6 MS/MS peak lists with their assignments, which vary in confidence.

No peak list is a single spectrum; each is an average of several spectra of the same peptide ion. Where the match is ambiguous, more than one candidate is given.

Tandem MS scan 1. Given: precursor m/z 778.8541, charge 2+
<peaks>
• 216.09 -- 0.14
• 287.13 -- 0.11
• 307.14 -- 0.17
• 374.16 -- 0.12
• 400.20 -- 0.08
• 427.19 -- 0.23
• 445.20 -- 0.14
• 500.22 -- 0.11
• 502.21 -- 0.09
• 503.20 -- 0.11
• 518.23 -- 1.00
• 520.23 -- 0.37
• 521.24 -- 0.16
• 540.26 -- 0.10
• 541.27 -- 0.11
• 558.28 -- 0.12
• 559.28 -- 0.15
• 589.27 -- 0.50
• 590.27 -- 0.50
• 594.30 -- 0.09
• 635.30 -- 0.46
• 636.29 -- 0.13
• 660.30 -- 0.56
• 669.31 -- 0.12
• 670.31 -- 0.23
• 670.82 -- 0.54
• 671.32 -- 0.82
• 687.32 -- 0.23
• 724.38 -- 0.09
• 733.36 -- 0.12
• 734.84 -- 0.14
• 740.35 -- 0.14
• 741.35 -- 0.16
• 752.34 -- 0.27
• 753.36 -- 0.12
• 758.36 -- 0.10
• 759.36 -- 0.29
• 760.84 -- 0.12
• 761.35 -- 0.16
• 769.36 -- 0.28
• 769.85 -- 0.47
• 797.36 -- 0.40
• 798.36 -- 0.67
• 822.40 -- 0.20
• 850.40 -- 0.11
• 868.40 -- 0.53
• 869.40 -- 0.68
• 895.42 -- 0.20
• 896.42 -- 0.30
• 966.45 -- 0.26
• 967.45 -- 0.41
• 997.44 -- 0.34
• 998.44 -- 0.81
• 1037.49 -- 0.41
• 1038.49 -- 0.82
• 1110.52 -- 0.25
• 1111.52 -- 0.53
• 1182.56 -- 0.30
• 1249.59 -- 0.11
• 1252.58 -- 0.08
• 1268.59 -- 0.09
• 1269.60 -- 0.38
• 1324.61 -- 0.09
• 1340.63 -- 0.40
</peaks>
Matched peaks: 307.14 y2, 590.27 y5, 798.36 y7, 869.40 y8, 998.44 y9, 1111.52 y10, 1182.56 y11, 1269.60 y12, 635.30 y12^2+, 1340.63 y13, 670.82 y13^2+, 559.28 b6, 759.36 b8, 896.42 b9, 967.45 b10, 1038.49 b11, 502.21 y4-17, 1252.58 y12-17, 541.27 b6-18, 670.31 b7-18, 741.35 b8-18, 769.85 precursor-18^2+, 671.32 y13^2+ M+1
Likeliest peptide: SQ(deam)ASALEAHAAPN(deam)C(cam)K
Confidence: firm
Theoretical neutral mass: 1555.6937 Da
Intensity explained: 51%
Protein: Malate dehydrogenase, cytoplasmic (Q08062)
Organism: Zea mays

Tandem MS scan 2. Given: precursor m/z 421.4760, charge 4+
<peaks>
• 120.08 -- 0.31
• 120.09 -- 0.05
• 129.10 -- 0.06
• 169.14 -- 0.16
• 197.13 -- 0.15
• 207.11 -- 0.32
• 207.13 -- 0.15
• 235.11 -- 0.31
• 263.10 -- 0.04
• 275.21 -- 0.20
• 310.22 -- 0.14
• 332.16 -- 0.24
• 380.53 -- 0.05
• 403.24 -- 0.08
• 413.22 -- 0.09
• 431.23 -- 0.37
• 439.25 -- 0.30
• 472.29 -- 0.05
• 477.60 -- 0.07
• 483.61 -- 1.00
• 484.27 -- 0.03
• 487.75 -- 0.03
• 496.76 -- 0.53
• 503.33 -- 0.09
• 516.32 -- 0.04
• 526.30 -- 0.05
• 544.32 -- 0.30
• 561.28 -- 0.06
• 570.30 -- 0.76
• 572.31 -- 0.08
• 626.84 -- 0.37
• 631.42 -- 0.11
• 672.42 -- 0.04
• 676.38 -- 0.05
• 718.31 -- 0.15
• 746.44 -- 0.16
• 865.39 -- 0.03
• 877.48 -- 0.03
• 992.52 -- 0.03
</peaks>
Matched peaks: 275.21 y2, 503.33 y4, 631.42 y5, 746.44 y6, 877.48 y7, 439.25 y7^2+, 992.52 y8, 496.76 y8^2+, 570.30 y9^2+, 380.53 y9^3+, 626.84 y10^2+, 676.38 y11^2+, 483.61 y12^3+, 235.11 b2, 332.16 b3, 431.23 b4, 544.32 b5, 129.10 y1-18, 487.75 y8-18^2+, 561.28 y9-18^2+, 413.22 b4-18, 526.30 b5-18, 207.11 a2, 403.24 a4, 516.32 a5, 169.14 internal-PV-28, 197.13 internal-PV, 263.10 internal-FD, 310.22 internal-PVL, 572.31 internal-PVLFD, 120.08 immonium F
Likeliest peptide: SFPVLFDMDKVEKK
Confidence: firm
Theoretical neutral mass: 1681.8749 Da
Intensity explained: 92%

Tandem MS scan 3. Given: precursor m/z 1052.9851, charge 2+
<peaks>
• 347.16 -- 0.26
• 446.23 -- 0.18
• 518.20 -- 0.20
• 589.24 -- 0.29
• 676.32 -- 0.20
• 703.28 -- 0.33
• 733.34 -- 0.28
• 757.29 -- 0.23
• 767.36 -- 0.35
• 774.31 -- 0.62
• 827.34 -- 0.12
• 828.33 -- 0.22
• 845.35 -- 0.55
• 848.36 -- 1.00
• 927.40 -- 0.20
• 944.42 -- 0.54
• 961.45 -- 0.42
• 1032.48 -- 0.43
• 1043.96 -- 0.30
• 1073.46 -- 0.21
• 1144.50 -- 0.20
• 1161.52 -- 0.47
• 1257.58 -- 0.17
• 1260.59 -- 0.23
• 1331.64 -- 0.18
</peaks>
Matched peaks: 347.16 y3, 446.23 y4, 676.32 y6, 733.34 y7, 848.36 y8, 961.45 y9, 1032.48 y10, 1161.52 y11, 1260.59 y12, 1331.64 y13, 518.20 b5, 589.24 b6, 703.28 b7, 774.31 b8, 845.35 b9, 944.42 b10, 1073.46 b11, 1144.50 b12, 1257.58 b13, 757.29 b8-17, 827.34 b9-18, 828.33 b9-17, 927.40 b10-17, 1043.96 precursor-18^2+
Likeliest peptide: STAEEANAAVEALN(deam)GTEVGDR
Confidence: firm
Theoretical neutral mass: 2103.9556 Da
Intensity explained: 96%

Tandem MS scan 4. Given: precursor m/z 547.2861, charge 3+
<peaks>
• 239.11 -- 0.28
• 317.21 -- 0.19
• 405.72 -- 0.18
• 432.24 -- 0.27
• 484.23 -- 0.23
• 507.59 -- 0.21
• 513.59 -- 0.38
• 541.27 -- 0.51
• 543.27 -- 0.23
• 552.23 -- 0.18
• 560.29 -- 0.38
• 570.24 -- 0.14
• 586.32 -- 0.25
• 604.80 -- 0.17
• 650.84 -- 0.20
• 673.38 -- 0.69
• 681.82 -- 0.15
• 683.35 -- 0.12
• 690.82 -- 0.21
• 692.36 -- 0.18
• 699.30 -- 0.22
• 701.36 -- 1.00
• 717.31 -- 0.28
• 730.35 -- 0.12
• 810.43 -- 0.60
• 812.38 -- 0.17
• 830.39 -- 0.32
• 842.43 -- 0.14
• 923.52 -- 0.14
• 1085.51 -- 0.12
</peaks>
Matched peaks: 317.21 y3, 432.24 y4, 560.29 y5, 673.38 y6, 810.43 y7, 405.72 y7^2+, 923.52 y8, 586.32 y10^2+, 650.84 y11^2+, 701.36 y12^2+, 513.59 y13^3+, 239.11 b2, 570.24 b5, 717.31 b6, 830.39 b7, 484.23 b8^2+, 604.80 b10^2+, 690.82 b12^2+, 543.27 y5-17, 692.36 y12-18^2+, 552.23 b5-18, 699.30 b6-18, 812.38 b7-18, 681.82 b12-18^2+, 541.27 precursor-18^3+
Likeliest peptide: THTETFLHLQN(deam)GIK
Confidence: firm
Theoretical neutral mass: 1638.8366 Da
Intensity explained: 91%

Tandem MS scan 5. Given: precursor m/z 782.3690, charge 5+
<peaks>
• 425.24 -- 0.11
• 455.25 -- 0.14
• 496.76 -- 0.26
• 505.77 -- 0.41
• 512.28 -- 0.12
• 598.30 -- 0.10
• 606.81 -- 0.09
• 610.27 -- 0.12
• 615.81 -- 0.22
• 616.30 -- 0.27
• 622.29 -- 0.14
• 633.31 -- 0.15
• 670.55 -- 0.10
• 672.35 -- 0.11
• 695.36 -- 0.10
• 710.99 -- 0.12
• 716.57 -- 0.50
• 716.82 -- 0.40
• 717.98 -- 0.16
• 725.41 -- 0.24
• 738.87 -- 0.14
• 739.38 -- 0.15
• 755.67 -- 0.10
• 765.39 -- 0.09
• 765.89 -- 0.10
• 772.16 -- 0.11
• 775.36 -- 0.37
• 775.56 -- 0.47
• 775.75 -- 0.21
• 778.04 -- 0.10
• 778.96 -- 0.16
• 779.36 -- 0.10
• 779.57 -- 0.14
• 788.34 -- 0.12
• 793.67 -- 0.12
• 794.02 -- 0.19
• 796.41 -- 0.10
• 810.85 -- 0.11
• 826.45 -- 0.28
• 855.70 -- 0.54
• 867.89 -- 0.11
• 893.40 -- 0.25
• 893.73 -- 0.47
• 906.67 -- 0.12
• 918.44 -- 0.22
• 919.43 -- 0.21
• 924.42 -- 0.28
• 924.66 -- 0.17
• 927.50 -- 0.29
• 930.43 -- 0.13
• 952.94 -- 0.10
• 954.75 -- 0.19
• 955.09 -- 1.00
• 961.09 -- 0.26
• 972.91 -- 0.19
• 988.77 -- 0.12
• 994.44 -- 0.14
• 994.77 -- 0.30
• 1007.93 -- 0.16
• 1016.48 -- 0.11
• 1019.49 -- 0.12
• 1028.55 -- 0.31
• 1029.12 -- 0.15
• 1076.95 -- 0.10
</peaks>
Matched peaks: 633.31 y5, 918.44 y8, 1019.49 y9, 622.29 y11^2+, 810.85 y14^2+, 610.27 y16^3+, 1007.93 y18^2+, 717.98 y19^3+, 755.67 y20^3+, 793.67 y21^3+, 855.70 y22^3+, 893.40 y23^3+, 994.44 y25^3+, 725.41 b7, 826.45 b8, 927.50 b9, 1028.55 b10, 615.81 b11^2+, 672.35 b12^2+, 765.39 b13^2+, 1016.48 b27^3+, 616.30 y5-17, 455.25 b9-18^2+, 505.77 b10-18^2+, 606.81 b11-18^2+, 778.96 precursor-17^5+, 765.89 b13^2+ M+1, 794.02 y21^3+ M+1, 893.73 y23^3+ M+1, 919.43 y8 M+1, 994.77 y25^3+ M+1
Likeliest peptide: (ac)-TIAKGPDTTTW(ox)IWNLHADAHDFDSHTGDLEEISR
Confidence: tentative
Other possibilities: (ac)-TIAKGPDTTTWIW(ox)NLHADAHDFDSHTGDLEEISR, speculative

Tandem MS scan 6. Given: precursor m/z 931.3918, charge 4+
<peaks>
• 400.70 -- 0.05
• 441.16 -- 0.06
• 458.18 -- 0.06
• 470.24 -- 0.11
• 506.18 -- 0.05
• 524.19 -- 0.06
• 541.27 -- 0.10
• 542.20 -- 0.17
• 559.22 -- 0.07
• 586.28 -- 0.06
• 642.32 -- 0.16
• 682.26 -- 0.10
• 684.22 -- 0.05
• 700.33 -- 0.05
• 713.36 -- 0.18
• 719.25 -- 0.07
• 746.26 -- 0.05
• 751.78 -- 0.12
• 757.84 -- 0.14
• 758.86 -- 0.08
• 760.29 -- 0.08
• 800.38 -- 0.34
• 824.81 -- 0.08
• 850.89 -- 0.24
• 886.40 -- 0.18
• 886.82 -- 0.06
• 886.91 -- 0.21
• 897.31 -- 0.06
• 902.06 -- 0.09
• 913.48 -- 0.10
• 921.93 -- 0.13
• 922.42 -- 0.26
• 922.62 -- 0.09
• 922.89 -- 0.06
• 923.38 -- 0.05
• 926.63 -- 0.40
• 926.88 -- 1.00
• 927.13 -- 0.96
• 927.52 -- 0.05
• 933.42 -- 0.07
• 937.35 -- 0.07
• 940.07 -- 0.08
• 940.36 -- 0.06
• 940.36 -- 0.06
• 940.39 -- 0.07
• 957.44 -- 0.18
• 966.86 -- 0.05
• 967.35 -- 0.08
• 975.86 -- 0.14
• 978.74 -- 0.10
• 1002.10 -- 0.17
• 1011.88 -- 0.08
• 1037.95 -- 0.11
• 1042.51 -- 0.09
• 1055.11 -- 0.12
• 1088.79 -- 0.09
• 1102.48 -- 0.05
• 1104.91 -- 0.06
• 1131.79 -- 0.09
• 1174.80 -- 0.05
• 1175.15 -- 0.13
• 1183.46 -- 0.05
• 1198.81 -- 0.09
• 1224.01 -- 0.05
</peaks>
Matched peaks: 470.24 y4, 541.27 y5, 642.32 y6, 713.36 y7, 800.38 y8, 400.70 y8^2+, 913.48 y9, 1042.51 y10, 586.28 y11^2+, 700.33 y13^2+, 757.84 y14^2+, 850.89 y15^2+, 886.40 y16^2+, 921.93 y17^2+, 957.44 y18^2+, 940.07 y26^3+, 1002.10 y28^3+, 1175.15 y32^3+, 1198.81 y33^3+, 458.18 b4, 559.22 b5, 719.25 b6, 1011.88 b19^2+, 1104.91 b20^2+, 1183.46 b33^3+, 441.16 b4-17, 542.20 b5-17, 751.78 b14-18^2+, 967.35 b18-18^2+, 926.88 precursor-18^4+, 927.13 precursor-17^4+, 886.91 y16^2+ M+1, 922.42 y17^2+ M+1, 940.39 y26^3+ M+1
Likeliest peptide: QAEETC(cam)ADDQ(deam)KGDAEC(cam)AAAWDEVEELSATASHAR
Confidence: good
Other possibilities: Q(deam)AEETC(cam)ADDQKGDAEC(cam)AAAWDEVEELSATASHAR, speculative
Theoretical neutral mass: 3721.5380 Da
Intensity explained: 70%

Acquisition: Material from Zea mays was analysed. For these spectra the fragmentation method was CID.